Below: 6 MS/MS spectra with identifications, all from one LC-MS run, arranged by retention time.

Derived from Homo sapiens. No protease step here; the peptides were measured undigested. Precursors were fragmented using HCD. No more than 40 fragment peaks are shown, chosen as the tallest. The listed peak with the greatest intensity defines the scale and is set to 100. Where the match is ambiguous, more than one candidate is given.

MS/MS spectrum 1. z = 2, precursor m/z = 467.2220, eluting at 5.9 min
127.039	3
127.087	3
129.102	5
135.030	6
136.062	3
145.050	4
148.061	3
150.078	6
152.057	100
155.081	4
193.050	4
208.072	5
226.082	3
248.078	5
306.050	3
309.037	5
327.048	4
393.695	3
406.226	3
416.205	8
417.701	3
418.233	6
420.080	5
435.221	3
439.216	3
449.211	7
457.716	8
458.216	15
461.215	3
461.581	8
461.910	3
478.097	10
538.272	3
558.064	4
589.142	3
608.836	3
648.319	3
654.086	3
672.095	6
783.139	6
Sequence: GPMDKKEE
Confidence: 85%
Chemical formula: C38H64N10O15S
Mass error: +2.3 ppm
Share of listed intensity explained: 11%
Backbone bonds with an ion: 3 of 7
From protein: B-cell receptor-associated protein 31 (BCAP31, P51572)
Marked peaks:
a2: 127.087
y1: 148.061
b2: 155.081
b7^2+: 393.695
p-H2O^2+: 458.216
y5: 648.319

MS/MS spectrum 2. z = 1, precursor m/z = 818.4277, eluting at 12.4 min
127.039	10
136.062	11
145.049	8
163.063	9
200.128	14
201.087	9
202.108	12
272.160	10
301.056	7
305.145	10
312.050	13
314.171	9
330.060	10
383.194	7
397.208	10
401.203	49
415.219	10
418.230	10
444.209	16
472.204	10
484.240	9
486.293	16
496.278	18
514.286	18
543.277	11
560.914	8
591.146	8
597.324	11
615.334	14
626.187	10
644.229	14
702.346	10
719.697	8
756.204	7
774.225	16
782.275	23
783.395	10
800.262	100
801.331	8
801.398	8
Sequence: TVAEITNA
Confidence: 99%
Chemical formula: C34H59N9O14
Mass error: +2.8 ppm
Share of listed intensity explained: 33%
Backbone bonds with an ion: 4 of 7
From protein: Tubulin alpha-1C chain (TUBA1C, Q9BQE3)
Marked peaks:
b3: 272.160
y3: 305.145
internal AEI: 314.171
b4-H2O: 383.194
b4: 401.203
internal AEIT: 415.219
y4: 418.230
a5: 486.293
b5-H2O: 496.278
b5: 514.286
b6-H2O: 597.324
b6: 615.334
p-NH3: 801.398

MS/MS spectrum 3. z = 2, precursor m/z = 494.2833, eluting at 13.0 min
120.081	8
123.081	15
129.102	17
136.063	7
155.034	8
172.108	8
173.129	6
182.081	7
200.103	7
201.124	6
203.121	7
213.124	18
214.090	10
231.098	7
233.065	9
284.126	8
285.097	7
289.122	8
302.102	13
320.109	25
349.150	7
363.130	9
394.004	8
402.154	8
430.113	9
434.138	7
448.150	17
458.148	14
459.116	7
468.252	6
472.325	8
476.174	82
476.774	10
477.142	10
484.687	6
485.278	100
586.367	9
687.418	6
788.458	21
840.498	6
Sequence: QATTNARIL
Confidence: 99%
Chemical formula: C41H74N14O14
Mass error: +1.2 ppm
Share of listed intensity explained: 31%
Backbone bonds with an ion: 4 of 8
From protein: Urocortin-2 (UCN2, Q96RP3)
Marked peaks:
a2: 172.108
b2: 200.103
b3-NH3: 284.126
y4: 472.325
p-H2O^2+: 485.278
y5: 586.367
y6: 687.418
y7: 788.458

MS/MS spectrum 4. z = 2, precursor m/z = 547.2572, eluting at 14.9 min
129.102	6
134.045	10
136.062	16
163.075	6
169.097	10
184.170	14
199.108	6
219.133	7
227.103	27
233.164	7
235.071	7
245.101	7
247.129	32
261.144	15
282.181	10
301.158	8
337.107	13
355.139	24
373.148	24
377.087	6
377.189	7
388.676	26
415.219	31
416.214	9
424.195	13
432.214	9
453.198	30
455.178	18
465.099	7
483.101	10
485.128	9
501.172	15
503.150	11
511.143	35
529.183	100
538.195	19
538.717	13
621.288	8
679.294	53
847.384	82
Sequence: PEPEPEPALD
Confidence: 99%
Chemical formula: C48H72N10O19
Mass error: +2.1 ppm
Share of listed intensity explained: 38%
Backbone bonds with an ion: 5 of 9
From protein: Large ribosomal subunit protein mL65 (MRPS30, Q9NP92)
Marked peaks:
y1: 134.045
a2: 199.108
b2: 227.103
y2: 247.129
internal PAL: 282.181
y4: 415.219
b4: 453.198
internal PEPEPA: 621.288
b6: 679.294
b8: 847.384

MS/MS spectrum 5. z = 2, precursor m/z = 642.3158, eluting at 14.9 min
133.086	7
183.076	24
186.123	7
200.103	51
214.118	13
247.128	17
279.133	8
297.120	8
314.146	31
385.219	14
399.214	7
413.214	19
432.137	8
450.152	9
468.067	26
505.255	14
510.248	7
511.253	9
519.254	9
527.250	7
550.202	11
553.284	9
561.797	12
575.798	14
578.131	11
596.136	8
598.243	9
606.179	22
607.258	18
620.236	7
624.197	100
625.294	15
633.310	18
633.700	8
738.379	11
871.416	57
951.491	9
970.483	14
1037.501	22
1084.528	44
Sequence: AQNVGTTHDLLD
Confidence: 90%
Chemical formula: C53H86N16O21
Mass error: +1.3 ppm
Share of listed intensity explained: 52%
Backbone bonds with an ion: 5 of 11
From protein: Bleomycin hydrolase (BLMH, Q13867)
Marked peaks:
b2-NH3: 183.076
internal NV-CO: 186.123
b2: 200.103
internal NV: 214.118
y2: 247.128
b3-NH3: 297.120
b3: 314.146
a4: 385.219
b4: 413.214
b10-H2O^2+: 510.248
b10^2+: 519.254
b11^2+: 575.798
p-H2O^2+: 633.310
y8: 871.416
y9: 970.483
b10: 1037.501
y10: 1084.528

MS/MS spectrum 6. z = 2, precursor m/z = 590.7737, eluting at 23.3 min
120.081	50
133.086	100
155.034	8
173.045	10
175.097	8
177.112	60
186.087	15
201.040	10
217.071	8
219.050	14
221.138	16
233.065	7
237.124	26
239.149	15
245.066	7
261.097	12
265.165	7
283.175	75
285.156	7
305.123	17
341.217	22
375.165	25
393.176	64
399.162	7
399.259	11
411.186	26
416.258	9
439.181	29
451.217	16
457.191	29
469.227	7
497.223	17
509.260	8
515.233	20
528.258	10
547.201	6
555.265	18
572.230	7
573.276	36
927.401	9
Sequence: ANVGWNNSTFA
Confidence: 90%
Chemical formula: C52H73N15O17
Mass error: +1.7 ppm
Share of listed intensity explained: 14%
Backbone bonds with an ion: 4 of 10
From protein: Macrophage migration inhibitory factor (MIF, P14174)
Marked peaks:
imm F: 120.081
b2: 186.087
y2: 237.124
b3: 285.156
b5: 528.258
b9-NH3: 927.401